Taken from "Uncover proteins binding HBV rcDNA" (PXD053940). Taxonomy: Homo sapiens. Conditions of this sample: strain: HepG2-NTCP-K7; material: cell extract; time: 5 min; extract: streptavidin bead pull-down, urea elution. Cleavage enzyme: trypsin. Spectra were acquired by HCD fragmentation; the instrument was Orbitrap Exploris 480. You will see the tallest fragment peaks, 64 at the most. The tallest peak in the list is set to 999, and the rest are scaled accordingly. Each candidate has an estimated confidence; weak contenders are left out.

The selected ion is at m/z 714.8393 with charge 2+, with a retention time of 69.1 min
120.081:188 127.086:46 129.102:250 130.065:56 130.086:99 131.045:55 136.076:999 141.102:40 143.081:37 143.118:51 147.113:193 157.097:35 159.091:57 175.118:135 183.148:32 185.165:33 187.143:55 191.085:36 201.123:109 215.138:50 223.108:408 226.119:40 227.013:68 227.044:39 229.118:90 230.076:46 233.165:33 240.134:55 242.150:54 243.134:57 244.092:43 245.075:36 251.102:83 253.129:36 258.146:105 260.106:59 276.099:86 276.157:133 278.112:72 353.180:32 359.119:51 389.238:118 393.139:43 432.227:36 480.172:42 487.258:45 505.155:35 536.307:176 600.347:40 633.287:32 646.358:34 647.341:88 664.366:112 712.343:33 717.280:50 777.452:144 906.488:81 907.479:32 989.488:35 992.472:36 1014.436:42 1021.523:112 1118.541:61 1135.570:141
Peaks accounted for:
mz,ion
120.08,immonium F
129.10,y1-H2O
130.09,y1-NH3
131.05,b1
136.08,immonium Y
147.11,y1
215.14,int. EL-CO
230.08,int. ND
242.15,int. LQ
243.13,int. EL
245.08,int. DE
258.15,y2-H2O
276.10,b2-H2O
276.16,y2
278.11,int. YN
359.12,int. NDE
389.24,y3
393.14,int. YND
536.31,y4
646.36,y5-H2O
647.34,y5-NH3
664.37,y5
777.45,y6
906.49,y7
1021.52,y8
1118.54,y9-NH3
1135.57,y9
Top candidate: (+43.01)-SYNDELQFLEK
ID confidence: 85%
Not ruled out: something unlisted [15%]
PTMs: carbamylation on the N-terminus | Error: +5.0 ppm | Share of listed intensity explained: 62% | Cleavages seen: 10 of 10 | Source protein: RNA-splicing ligase RtcB homolog (RTCB, Q9Y3I0) | Location: 4-14 | Species: Homo sapiens | Neutral mass: 1427.664 Da | Residues whose order the peaks leave open: none